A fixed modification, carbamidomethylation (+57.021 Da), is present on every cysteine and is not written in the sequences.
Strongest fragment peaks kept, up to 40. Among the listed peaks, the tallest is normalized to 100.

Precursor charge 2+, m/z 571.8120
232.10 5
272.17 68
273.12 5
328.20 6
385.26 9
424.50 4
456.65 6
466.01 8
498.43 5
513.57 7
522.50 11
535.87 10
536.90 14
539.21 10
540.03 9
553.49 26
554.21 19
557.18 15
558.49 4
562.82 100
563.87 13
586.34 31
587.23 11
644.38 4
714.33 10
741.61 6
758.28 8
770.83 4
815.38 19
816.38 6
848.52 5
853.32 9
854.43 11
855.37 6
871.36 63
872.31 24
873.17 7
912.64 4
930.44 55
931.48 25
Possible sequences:
1. VLDTQSNIPR [confident]
PTMs: none
Theoretical neutral mass: 1141.6091 Da
Precursor error: +0.3 ppm
Organism: Ceratopteris richardii
Order taken from the database: P9-R10
Annotation: 272.17 (y2), 328.20 (b3), 385.26 (y3), 456.65 (y8-H2O^2), 466.01 (y8^2), 522.50 (y9^2), 539.21 (b5-H2O), 557.18 (b5), 562.82 (p-H2O^2), 586.34 (y5), 587.23 (y5+i), 644.38 (b6), 714.33 (y6), 758.28 (b7), 815.38 (y7), 816.38 (y7+i), 853.32 (b8-H2O), 854.43 (b8-NH3), 855.37 (b8-NH3+i), 871.36 (b8), 872.31 (b8+i), 930.44 (y8), 931.48 (y8+i)

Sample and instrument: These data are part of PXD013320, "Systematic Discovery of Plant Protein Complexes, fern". Organism: Ceratopteris richardii. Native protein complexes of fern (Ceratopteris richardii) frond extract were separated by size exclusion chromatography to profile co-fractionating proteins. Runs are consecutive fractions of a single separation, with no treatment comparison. Conditions of this sample: run type: fraction series; material: frond extract; extract: native extract, size exclusion chromatography. Proteolysis was carried out with trypsin. The spectra were recorded on Orbitrap Fusion. Expect fragment mass errors of up to 0.5 m/z.